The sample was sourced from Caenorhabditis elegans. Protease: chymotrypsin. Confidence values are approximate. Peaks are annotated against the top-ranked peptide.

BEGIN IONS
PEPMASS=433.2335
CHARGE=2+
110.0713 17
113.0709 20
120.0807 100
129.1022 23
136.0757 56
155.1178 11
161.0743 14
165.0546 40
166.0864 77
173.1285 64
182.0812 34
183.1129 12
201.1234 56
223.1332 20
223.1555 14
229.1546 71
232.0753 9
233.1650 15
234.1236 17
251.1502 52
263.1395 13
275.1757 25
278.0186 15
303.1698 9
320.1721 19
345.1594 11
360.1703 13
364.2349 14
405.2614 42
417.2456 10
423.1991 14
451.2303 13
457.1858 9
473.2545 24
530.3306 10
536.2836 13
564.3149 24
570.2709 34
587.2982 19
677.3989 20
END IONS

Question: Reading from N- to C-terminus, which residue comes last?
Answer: Phenylalanine (F)

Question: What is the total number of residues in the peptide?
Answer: 7 residues.

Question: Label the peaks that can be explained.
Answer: 120.0807 [imm F], 166.0864 [y1], 345.1594 [int. C(cam)AI], 360.1703 [b3], 473.2545 [b4], 570.2709 [b5-NH3], 587.2982 [b5]

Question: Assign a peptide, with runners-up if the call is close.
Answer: KC(cam)AINLF
Probability: 0.98

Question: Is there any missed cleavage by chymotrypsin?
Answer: The sequence shows 1: after L6.

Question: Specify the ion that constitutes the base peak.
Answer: m/z 120.0807 is due to imm F, that is, the immonium ion of phenylalanine.